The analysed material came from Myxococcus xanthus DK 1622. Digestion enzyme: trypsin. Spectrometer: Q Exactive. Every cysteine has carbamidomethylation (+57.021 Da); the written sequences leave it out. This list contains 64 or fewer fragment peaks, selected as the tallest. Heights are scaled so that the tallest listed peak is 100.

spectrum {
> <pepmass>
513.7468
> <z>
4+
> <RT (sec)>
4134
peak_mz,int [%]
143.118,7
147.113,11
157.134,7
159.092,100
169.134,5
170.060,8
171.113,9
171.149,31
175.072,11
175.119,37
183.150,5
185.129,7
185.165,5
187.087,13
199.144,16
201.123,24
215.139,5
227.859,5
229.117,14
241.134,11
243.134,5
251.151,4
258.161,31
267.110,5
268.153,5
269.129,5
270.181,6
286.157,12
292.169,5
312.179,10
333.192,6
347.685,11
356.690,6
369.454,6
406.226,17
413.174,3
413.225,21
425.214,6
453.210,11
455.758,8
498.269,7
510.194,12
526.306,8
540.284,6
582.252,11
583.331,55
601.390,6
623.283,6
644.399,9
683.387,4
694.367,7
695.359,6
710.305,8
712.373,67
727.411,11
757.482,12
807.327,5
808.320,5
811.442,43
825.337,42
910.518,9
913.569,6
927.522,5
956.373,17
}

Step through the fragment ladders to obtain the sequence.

The uncharged mass of the precursor at m/z 513.7468 (4+) is 2050.958 Da.

Stepping through the y ions from the C-terminus, beginning from water plus a proton (19.018):
y1 175.119: +156.101 = R
y2 312.179: +137.060 = H
y3 413.225: +101.046 = T
y4 526.306: +113.081 = L/I
y5 583.331: +57.025 = G
y6 712.373: +129.042 = E
y7 811.442: +99.069 = V
y8 910.518: +99.076 = V
What remains between the final y ion and the whole peptide (MH+)? 1141.45 = residues not identified by this step

Take a proton (1.007) as the start and read the b series from the N-terminus:
b 453.210: +452.203 = residues not identified by this step
b 582.252: +129.042 = E
b 710.305: +128.053 = Q
b 825.337: +115.032 = D
b 956.373: +131.036 = M

Across the two ladders, b 956.373 to the complement of y 910.518: 186.08 = W

Putting the steps together: <gap 452.203>EQDMWVVEGLTHR. This is not a full sequence. Read L as L or I.

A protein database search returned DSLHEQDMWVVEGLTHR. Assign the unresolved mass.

Gap 452.203 -> DSLH (452.202)
Total: 2050.953 Da calculated, 2050.958 Da from the precursor.

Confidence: 99%
Fragment annotation: 159.09 is imm(W), 171.15 is internal-VV-CO, 175.07 is a2, 175.12 is y1, 199.14 is internal-VV, 201.12 is internal-SL, 215.14 is internal-LT, 229.12 is internal-VE, 251.15 is internal-LH, 258.16 is internal-WV-CO, 267.11 is internal-HE, 286.16 is internal-WV, 292.17 is y5++, 312.18 is y2, 347.69 is y6-H2O++, 356.69 is y6++, 406.23 is y7++, 413.17 is b7++, 413.23 is y3, 425.21 is a4, 453.21 is b4, 455.76 is y8++, 510.19 is internal-HEQD, 526.31 is y4, 540.28 is y9-NH3++, 582.25 is b5, 583.33 is y5, 694.37 is y6-H2O, 710.31 is b6, 712.37 is y6, 807.33 is b7-H2O, 811.44 is y7, 825.34 is b7, 910.52 is y8, 956.37 is b8
Further peaks fit a co-eluting peptide: LGVLEVVVAK, 2+, precursor 513.83. Ions: 147.11 is y1, 171.11 is b2, 270.18 is b3, 644.40 is y6, 757.48 is y7, 913.57 is y9